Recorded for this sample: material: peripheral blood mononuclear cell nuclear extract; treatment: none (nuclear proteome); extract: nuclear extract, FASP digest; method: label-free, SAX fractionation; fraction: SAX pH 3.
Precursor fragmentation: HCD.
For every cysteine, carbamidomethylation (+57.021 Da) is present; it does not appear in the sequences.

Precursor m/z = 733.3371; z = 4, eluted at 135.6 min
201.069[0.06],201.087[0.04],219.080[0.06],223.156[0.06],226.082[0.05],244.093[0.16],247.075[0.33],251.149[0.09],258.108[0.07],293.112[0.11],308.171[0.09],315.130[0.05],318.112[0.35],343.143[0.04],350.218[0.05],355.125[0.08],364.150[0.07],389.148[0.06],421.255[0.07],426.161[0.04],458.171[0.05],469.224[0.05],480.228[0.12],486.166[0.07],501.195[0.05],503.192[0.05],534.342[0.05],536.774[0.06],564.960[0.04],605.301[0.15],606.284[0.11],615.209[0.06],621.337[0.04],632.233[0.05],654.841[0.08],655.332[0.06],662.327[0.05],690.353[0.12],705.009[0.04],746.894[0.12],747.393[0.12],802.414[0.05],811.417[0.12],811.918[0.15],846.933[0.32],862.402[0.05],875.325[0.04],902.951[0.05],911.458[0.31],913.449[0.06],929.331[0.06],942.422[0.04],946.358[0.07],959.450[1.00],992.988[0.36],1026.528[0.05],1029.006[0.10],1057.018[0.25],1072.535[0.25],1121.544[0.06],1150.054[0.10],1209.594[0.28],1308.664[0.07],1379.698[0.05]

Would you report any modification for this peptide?
None to report.

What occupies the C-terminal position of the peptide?
Arginine, i.e. R.

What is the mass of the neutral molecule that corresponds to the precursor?
2929.319 Da. Working: subtract the proton mass 1.00728 from the m/z, then multiply by 4.

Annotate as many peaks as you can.
| m/z | ion |
|---|---|
| 469.224 | y(3) |
| 606.284 | y(4) |
| 862.402 | y(7) |
| 959.450 | y(8) |
| 480.228 | y(8)^2+ |
| 1072.535 | y(9) |
| 536.774 | y(9)^2+ |
| 1209.594 | y(10) |
| 605.301 | y(10)^2+ |
| 1308.664 | y(11) |
| 654.841 | y(11)^2+ |
| 1379.698 | y(12) |
| 690.353 | y(12)^2+ |
| 746.894 | y(13)^2+ |
| 811.417 | y(14)^2+ |
| 846.933 | y(15)^2+ |
| 564.960 | y(15)^3+ |
| 911.458 | y(16)^2+ |
| 992.988 | y(17)^2+ |
| 662.327 | y(17)^3+ |
| 1057.018 | y(19)^2+ |
| 705.009 | y(19)^3+ |
| 1121.544 | y(20)^2+ |
| 1150.054 | y(21)^2+ |
| 247.075 | b(2) |
| 318.112 | b(3) |
| 389.148 | b(4) |
| 503.192 | b(5) |
| 632.233 | b(6) |
| 875.325 | b(9) |
| 946.358 | b(10) |
| 942.422 | y(8)-NH3 |
| 802.414 | y(14)-H2O^2+ |
| 902.951 | y(16)-NH3^2+ |
| 486.166 | b(5)-NH3 |
| 615.209 | b(6)-NH3 |
| 929.331 | b(10)-NH3 |
| 219.080 | a(2) |
| 201.087 | EA internal |
| 223.156 | HL-CO internal |
| 226.082 | NE-H2O internal |
| 244.093 | NE internal |
| 251.149 | HL internal |
| 258.108 | DAA internal |
| 293.112 | YE internal |
| 308.171 | AVH internal |
| 315.130 | ANE internal |
| 350.218 | VHL internal |
| 364.150 | AYE internal |
| 421.255 | LAVH internal |
| 747.393 | y(13)^2+ 13C |
| 811.918 | y(14)^2+ 13C |

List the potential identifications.
* MDAANEGEGAYEAELAVHLPQGAHYMR, probability 99%

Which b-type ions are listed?
b2, b3, b4, b5, b6, b9 and b10.